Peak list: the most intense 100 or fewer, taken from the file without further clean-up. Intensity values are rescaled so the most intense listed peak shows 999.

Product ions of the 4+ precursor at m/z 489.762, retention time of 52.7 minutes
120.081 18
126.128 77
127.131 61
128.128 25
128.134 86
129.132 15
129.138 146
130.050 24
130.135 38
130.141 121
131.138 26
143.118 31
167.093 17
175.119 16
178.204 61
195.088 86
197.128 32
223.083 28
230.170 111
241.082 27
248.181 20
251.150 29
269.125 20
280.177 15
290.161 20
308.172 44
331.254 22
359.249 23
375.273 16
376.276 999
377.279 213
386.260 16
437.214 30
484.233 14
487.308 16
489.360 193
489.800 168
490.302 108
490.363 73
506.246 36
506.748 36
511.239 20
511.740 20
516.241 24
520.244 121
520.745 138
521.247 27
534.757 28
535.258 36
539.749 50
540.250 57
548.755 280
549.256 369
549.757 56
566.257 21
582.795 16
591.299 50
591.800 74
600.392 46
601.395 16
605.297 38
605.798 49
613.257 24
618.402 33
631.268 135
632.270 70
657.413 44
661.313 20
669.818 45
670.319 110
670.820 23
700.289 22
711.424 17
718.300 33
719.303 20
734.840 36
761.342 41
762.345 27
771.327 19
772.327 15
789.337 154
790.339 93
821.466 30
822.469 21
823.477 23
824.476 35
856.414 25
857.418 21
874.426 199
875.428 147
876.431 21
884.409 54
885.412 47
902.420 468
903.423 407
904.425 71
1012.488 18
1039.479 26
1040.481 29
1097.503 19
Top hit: ERTEDSALHGIEELK[+229.1629] 0.99
Theoretical neutral mass: 1955.0163 Da | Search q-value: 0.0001 | Protein match: Glucokinase regulatory protein (Gckr, Q91X44) | Protein positions: 150-164 | Taxon: Mus musculus | Neutral mass: 1955.019 Da | Residues the ladder does not order: E1-E4, E13-L14
Peak assignments: 376.28 = y(1), 618.40 = y(3), 516.24 = b(4), 631.27 = b(5), 718.30 = b(6), 789.34 = b(7), 902.42 = b(8), 1039.48 = b(9), 520.24 = b(9)(2+), 548.76 = b(10)(2+), 605.30 = b(11)(2+), 669.82 = b(12)(2+), 359.25 = y(1)-NH3, 600.39 = y(3)-H2O, 269.13 = b(2)-NH3, 613.26 = b(5)-H2O, 700.29 = b(6)-H2O, 771.33 = b(7)-H2O, 884.41 = b(8)-H2O, 511.24 = b(9)-H2O(2+), 539.75 = b(10)-H2O(2+), 761.34 = a(7), 874.43 = a(8), 167.09 = HG-CO internal, 195.09 = HG internal, 251.15 = LH internal, 308.17 = LHG internal, 437.21 = HGIE internal, 230.17 = whole tag, 126.13 = reporter, 127.13 = reporter, 128.13 = reporter, 128.13 = reporter, 129.13 = reporter, 129.14 = reporter, 130.14 = reporter, 130.14 = reporter, 131.14 = reporter, 377.28 = y(1) M+1, 511.74 = b(9)-H2O(2+) M+1, 520.75 = b(9)(2+) M+1, 521.25 = b(9)(2+) M+2, 540.25 = b(10)-H2O(2+) M+1, 549.26 = b(10)(2+) M+1, 549.76 = b(10)(2+) M+2, 601.40 = y(3)-H2O M+1, 605.80 = b(11)(2+) M+1, 632.27 = b(5) M+1, 719.30 = b(6) M+1, 762.35 = a(7) M+1, 772.33 = b(7)-H2O M+1, 790.34 = b(7) M+1, 875.43 = a(8) M+1, 876.43 = a(8) M+2, 885.41 = b(8)-H2O M+1, 903.42 = b(8) M+1, 904.43 = b(8) M+2, 1040.48 = b(9) M+1

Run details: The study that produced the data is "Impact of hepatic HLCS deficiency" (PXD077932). The sample was obtained from Mus musculus. Conditions of this sample: run type: fraction series; material: liver; genotype: Hlcs floxed; time: 24 h fasted; tmt mix: eGFP-injected control and iCre-injected Hlcs liver knockout; fraction: 8. The peptides result from digestion with trypsin. The measurements used Orbitrap Fusion Lumos as the mass spectrometer and HCD for fragmentation.